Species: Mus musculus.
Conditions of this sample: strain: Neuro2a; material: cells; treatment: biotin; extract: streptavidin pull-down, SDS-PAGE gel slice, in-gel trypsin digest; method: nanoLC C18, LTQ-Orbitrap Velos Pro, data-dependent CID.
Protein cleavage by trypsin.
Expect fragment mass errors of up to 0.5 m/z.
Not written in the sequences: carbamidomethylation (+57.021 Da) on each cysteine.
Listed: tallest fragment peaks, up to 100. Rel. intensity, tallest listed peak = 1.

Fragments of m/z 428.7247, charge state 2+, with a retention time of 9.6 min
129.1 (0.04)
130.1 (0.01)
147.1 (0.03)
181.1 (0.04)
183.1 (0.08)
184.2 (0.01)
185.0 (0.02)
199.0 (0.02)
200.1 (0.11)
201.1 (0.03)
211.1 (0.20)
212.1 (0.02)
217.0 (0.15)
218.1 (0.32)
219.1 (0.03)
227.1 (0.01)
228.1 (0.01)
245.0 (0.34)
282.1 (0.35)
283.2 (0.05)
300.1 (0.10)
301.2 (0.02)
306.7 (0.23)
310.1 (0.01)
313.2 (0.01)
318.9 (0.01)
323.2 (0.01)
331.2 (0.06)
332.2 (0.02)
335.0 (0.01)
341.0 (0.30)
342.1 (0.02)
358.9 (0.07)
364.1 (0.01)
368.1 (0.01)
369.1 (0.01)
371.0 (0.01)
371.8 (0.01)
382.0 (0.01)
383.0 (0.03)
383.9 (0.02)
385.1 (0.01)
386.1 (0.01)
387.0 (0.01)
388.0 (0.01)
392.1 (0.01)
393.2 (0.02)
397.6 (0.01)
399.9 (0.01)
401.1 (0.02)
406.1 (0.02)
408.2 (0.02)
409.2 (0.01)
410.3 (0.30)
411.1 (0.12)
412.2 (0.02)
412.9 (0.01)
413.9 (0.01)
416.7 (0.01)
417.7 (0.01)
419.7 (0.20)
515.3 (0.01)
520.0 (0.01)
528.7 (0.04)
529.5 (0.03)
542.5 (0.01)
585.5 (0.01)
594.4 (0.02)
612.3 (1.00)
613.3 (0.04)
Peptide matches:
1) DEPSPLAK (99%)
Modifications: none
Precursor mass error: +1.2 ppm
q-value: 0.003
Organism: Mus musculus
Stretches of unproven order: D1-E2, P3-P5
Fragment annotation: 612.3: y6, 245.0: b2, 218.1: y2, 306.7: y6^2, 419.7: precursor-H2O^2, 217.0: a2, 200.1: y2-H2O, 331.2: y3, 129.1: y1-H2O, 613.3: y6 isotope, 147.1: y1